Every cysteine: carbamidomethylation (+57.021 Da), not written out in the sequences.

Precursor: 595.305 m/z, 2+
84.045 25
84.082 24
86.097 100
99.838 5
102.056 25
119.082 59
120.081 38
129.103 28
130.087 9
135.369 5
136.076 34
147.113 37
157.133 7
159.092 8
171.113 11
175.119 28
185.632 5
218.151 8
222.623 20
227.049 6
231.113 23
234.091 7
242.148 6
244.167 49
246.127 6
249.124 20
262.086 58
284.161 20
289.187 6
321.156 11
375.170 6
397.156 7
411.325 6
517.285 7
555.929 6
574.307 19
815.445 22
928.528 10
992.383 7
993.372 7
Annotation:
| m/z | ion |
|---|---|
| 147.113 | y1 |
| 218.151 | y2 |
| 289.187 | y3 |
| 517.285 | y5 |
| 574.307 | y6 |
| 815.445 | y8 |
| 928.528 | y9 |
| 262.086 | b2 |
| 375.170 | b3 |
| 129.103 | y1-H2O |
| 130.087 | y1-NH3 |
| 234.091 | a2 |
| 84.045 | imm Q-NH3 |
| 84.082 | imm K-NH3 |
| 86.097 | imm L/I |
Best hit: TCILQGPMAAK, 0.99
Elemental formula: C50H88N14O15S2; Calculated monoisotopic mass: 1188.5995 Da; Share of listed intensity explained: 47%; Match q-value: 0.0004; Species: Sordaria macrospora; Observed mass: 1188.595 Da

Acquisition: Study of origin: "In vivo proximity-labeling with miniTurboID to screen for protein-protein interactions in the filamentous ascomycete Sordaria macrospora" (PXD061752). The sample originates from Sordaria macrospora. Sample conditions: material: mycelium, biotin affinity-enriched proteins; medium: Biomalt maize medium. Digestion: trypsin. Spectrometer: Q Exactive HF. Note that fragments of known charge are reported as if singly charged.